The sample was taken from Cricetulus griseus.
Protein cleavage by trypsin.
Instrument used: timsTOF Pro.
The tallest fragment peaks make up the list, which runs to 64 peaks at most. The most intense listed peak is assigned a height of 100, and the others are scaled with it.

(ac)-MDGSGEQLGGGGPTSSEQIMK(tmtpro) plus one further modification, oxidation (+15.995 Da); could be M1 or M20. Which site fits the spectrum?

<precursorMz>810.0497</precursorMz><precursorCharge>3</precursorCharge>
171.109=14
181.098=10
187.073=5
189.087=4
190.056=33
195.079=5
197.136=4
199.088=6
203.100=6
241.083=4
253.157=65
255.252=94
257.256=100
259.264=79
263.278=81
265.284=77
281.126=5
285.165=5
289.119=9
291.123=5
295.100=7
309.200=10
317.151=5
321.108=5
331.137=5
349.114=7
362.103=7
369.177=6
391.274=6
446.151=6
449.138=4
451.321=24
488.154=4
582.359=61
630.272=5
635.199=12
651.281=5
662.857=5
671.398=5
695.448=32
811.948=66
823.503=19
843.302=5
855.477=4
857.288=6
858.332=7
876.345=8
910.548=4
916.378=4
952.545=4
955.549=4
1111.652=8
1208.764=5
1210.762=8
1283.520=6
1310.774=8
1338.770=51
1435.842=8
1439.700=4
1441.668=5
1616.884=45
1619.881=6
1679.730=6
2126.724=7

Compatible with b1 at 190.056, y2 at 582.359 and y3 at 695.448: M1. Not compatible: M20. The modification sits at M1, so the peptide is (ac)-M(ox)DGSGEQLGGGGPTSSEQIMK(tmtpro).

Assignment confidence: very strong
Ions assigned: y2 (582.359) | b1 (190.056) | y3 (695.448) | y1 (451.321) | y4 (823.503) | b6 (635.199) | b8 (876.345) | b8-H2O (858.332) | b3 (362.103) | y9(2+) (662.857) | y5 (952.545) | b4 (449.138) | b2-CH4SO (241.083) | b5-H2O (488.154)